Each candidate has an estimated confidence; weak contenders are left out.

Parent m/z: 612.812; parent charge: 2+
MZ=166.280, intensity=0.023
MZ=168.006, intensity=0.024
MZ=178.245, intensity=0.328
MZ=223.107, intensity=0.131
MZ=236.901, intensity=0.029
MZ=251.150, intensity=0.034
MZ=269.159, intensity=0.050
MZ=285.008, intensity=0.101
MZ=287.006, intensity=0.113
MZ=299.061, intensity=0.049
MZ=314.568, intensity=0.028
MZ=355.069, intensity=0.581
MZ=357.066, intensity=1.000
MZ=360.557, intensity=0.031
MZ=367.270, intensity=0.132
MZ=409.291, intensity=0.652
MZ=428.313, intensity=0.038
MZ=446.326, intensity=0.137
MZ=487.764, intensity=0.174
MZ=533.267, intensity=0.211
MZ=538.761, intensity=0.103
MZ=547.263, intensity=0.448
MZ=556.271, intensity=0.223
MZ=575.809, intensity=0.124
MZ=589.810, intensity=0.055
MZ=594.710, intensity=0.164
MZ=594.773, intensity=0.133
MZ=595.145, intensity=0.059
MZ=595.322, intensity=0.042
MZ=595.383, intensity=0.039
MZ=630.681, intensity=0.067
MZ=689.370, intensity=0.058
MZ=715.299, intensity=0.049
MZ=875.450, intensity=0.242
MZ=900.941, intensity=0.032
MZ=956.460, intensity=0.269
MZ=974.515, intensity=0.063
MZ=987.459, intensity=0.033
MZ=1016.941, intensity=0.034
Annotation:
269.16,y2 +HL
533.27,y4 +TY
689.37,y5 +R
875.45,y6 +W
974.52,y7 +V
487.76,y7 2+
956.46,b7
547.26,b8 2+ +H
251.15,y2-H2O
223.11,a2
Leading candidate: SYVWRTYHL
Confidence: 99%
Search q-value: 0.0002 | From protein: U11/U12 small nuclear ribonucleoprotein 25 kDa protein (SNRNP25, Q9BV90) | Species: Homo sapiens | Order not shown by the fragments: S1-Y2, T6-Y7

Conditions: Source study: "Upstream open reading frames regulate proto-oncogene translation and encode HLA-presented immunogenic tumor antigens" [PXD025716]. organism=Homo sapiens. Experimental condition: material: CD34-enriched hematopoietic progenitor cells from mobilized blood; clinical group: benign (no hematological malignancy); extract: HLA class I peptides (W6/32 immunoaffinity); method: nano-LC-MS/MS, Orbitrap Fusion Lumos, CID, positive. Take into account that no protease digestion was applied to these peptides. Fragmentation mode: CID.